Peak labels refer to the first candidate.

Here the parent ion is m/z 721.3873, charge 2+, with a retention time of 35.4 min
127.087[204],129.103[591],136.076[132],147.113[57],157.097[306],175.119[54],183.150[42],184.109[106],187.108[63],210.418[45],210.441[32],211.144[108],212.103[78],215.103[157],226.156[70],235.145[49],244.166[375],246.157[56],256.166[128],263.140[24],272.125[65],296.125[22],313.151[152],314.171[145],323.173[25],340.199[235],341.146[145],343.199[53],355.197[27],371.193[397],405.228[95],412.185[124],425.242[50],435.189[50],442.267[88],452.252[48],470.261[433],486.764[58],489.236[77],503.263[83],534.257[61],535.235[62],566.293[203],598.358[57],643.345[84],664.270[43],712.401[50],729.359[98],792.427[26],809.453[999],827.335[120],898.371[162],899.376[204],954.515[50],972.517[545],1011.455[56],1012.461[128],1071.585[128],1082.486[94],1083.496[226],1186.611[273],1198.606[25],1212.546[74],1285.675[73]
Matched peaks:
y1	147.113
y2	244.166
y5	598.358
y6	712.401
y7	809.453
y7^2	405.228
y9	1071.585
y10	1186.611
y11	1285.675
y11^2	643.345
b2	157.097
b3	256.166
b4	371.193
b5	470.261
b9	972.517
b9^2	486.764
b11	1198.606
y2-H2O	226.156
y3-H2O	355.197
y7-NH3	792.427
b5-H2O	452.252
a2	129.103
a4	343.199
a5	442.267
int. PN-CO	184.109
int. VD-CO	187.108
int. PN	212.103
int. VD	215.103
int. VY-CO	235.145
int. VY	263.140
int. VVD	314.171
int. PNK	340.199
int. YPNK	503.263
int. PNKPE	566.293
imm. Y	136.076
Call: GVVDVYPNKPEPK - 0.99
Modified residues: none
Formula: C66H104N16O20
Monoisotopic mass: 1440.7613 Da
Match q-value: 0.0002
Order not shown by the fragments: G1-V2, P10-E11

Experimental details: The sample was sourced from Clostridioides difficile 630. Experimental condition: strain: 630; material: spores; extract: total spore proteins, urea 8 M. Protein digestion was performed with trypsin. Fragment spectra were generated by HCD and measured on Q Exactive HF.